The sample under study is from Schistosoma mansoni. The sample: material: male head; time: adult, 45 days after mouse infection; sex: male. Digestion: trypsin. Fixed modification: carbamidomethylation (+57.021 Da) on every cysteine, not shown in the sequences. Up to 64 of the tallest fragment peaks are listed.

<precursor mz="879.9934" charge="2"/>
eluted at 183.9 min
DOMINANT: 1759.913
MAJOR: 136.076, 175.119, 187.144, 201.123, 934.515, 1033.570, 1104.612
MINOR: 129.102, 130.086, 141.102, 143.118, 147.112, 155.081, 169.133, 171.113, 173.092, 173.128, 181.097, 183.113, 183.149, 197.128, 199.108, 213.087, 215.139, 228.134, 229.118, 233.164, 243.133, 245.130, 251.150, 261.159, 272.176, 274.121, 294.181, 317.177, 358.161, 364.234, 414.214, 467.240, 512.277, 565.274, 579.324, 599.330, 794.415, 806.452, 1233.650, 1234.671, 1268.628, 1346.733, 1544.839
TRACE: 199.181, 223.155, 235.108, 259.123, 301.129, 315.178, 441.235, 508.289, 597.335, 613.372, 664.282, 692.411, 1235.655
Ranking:
1. TLPTLEAVQNLASFVR	high
Intensity explained: 30%; Bond coverage: 11 of 15; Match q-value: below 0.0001
Matched peaks: 175.12 is y1 | 187.14 is a2 | 197.13 is b2-H2O | 215.14 is b2 | 294.18 is b3-H2O | 441.24 is internal PTLE | 508.29 is y4 | 579.32 is y5 | 692.41 is y6 | 806.45 is y7 | 934.52 is y8 | 1033.57 is y9 | 1104.61 is y10 | 1233.65 is y11 | 1234.67 is b12-NH3 | 1346.73 is y12 | 1544.84 is y14